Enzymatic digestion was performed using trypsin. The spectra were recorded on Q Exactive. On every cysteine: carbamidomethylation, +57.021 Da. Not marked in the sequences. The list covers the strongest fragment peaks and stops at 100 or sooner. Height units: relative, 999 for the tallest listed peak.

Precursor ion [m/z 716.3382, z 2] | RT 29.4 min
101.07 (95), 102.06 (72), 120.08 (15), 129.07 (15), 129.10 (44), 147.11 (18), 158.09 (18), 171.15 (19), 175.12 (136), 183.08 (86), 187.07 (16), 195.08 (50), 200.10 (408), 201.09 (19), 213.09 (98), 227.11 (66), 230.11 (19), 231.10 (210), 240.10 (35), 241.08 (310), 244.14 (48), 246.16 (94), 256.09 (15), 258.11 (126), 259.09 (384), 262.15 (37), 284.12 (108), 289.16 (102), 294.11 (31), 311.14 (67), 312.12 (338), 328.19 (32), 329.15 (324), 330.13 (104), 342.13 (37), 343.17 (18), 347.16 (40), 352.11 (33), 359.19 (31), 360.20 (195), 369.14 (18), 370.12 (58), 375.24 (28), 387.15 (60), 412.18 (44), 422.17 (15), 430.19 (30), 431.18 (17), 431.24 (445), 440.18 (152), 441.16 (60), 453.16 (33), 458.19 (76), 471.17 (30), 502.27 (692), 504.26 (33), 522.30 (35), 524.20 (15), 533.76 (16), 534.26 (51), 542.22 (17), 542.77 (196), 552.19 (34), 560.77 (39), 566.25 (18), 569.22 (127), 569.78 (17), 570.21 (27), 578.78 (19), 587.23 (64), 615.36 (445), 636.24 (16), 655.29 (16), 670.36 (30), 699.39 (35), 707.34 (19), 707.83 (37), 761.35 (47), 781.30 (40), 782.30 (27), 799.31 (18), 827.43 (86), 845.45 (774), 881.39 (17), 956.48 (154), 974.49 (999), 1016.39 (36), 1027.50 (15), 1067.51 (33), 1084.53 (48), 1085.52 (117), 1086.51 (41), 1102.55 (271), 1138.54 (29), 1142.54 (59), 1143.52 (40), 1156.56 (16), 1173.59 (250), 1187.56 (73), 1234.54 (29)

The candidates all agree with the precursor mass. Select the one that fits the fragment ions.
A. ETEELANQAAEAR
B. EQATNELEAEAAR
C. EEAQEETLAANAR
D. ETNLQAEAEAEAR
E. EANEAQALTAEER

EEAQEETLAANAR (C). Ion matches (b and y): 3 for A, 5 for B, 14 for C, 3 for D and 2 for E.

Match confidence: 0.99
Fragment matches: imm Q = 101.07 | a1 = 102.06 | y1-NH3 = 158.09 | y1 = 175.12 | int(EA-H2O) = 183.08 | int(AQ) = 200.10 | int(EA) = 201.09 | int(QE-CO) = 230.11 | a2 = 231.10 | int(QE-H2O) = 240.10 | b2-H2O = 241.08 | y2 = 246.16 | int(QE) = 258.11 | b2 = 259.09 | int(EAQ-H2O) = 311.14 | b3-H2O = 312.12 | int(EAQ) = 329.15 | b3 = 330.13 | y3-NH3 = 343.17 | y3 = 360.20 | int(QEE-H2O) = 369.14 | int(QEE) = 387.15 | a4 = 430.19 | y4 = 431.24 | b4-H2O = 440.18 | b4-NH3 = 441.16 | b4 = 458.19 | y5 = 502.27 | y10-H2O++ = 542.77 | b5-H2O = 569.22 | b5-NH3 = 570.21 | y11-NH3++ = 578.78 | b5 = 587.23 | y6 = 615.36 | parent-H2O++ = 707.34 | b7-H2O = 799.31 | y8-H2O = 827.43 | y8 = 845.45 | y9-H2O = 956.48 | y9 = 974.49 | y10-H2O = 1084.53 | y10-NH3 = 1085.52 | y10 = 1102.55 | y11-NH3 = 1156.56 | y11 = 1173.59